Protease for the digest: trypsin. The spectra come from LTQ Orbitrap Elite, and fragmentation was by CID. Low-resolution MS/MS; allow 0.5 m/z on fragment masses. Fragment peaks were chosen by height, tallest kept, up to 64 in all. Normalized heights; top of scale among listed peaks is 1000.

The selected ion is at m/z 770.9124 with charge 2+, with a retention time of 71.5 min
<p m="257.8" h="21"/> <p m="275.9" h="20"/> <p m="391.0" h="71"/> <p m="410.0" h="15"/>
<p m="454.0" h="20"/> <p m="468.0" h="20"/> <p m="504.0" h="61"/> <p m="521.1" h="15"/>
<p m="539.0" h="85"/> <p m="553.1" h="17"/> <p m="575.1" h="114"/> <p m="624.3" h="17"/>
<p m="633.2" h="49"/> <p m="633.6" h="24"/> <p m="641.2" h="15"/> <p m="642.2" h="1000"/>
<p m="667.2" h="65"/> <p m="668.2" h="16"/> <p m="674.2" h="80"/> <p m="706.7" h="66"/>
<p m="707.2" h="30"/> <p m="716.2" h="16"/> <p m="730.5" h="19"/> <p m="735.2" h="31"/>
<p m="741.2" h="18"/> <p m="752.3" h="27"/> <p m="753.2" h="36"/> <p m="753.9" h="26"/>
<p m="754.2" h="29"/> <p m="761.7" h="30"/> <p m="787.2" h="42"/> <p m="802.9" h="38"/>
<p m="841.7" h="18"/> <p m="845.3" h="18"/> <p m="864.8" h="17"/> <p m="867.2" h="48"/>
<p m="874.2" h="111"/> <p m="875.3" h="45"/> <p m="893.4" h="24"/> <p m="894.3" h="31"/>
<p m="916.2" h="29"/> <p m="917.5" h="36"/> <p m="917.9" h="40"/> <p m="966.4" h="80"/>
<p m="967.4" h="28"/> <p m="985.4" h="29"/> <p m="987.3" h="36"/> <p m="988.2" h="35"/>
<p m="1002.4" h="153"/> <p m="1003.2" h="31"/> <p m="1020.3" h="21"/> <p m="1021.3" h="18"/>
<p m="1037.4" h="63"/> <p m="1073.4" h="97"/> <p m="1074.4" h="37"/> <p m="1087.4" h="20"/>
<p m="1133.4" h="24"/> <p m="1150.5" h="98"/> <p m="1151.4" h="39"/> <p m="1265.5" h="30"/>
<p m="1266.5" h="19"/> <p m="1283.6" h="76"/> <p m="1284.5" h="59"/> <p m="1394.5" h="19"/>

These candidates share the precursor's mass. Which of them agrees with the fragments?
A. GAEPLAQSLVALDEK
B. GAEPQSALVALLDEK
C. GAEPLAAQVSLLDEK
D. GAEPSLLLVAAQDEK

A fits best.

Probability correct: 99%
Marked peaks:
  257.8 b3
  275.9 y2
  391.0 y3
  468.0 b5
  504.0 y4
  521.1 b6-H2O
  539.0 b6
  575.1 y5
  642.2 y12++
  667.2 b7
  668.2 b7 isotope
  674.2 y6
  706.7 y13++
  754.2 b8
  761.7 parent-H2O++
  787.2 y7
  867.2 b9
  874.2 y8
  875.3 y8 isotope
  966.4 b10
  967.4 b10 isotope
  985.4 y9-NH3
  1002.4 y9
  1003.2 y9 isotope
  1020.3 b11-NH3
  1037.4 b11
  1073.4 y10
  1074.4 y10 isotope
  1133.4 b12-NH3
  1150.5 b12
  1151.4 b12 isotope
  1283.6 y12
  1284.5 y12 isotope